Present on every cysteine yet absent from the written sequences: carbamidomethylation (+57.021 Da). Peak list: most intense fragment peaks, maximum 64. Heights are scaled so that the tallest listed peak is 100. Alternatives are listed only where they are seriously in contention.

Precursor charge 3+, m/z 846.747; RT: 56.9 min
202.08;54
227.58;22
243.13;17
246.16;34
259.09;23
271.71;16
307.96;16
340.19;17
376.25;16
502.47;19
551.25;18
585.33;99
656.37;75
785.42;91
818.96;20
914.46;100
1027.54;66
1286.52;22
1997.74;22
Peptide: SNFDATYDLEELLLEEAPLEAR [90%]
Theoretical neutral mass: 2537.2173 Da
Backbone bonds with an ion: 7 of 21
Measured neutral mass: 2537.219 Da
Ions assigned: [(914.46, "y8"), (585.33, "y5"), (785.42, "y7"), (656.37, "y6"), (1027.54, "y9"), (202.08, "b2"), (246.16, "y2"), (259.09, "internal EE"), (340.19, "internal PLE"), (243.13, "internal LE")]

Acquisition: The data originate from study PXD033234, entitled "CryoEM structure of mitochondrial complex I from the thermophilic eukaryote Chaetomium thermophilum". Derived from Thermochaetoides thermophila. Recorded for this sample: material: purified mitochondrial complex I. The peptides result from digestion with trypsin. How were the spectra acquired? On Orbitrap Fusion Lumos, using HCD.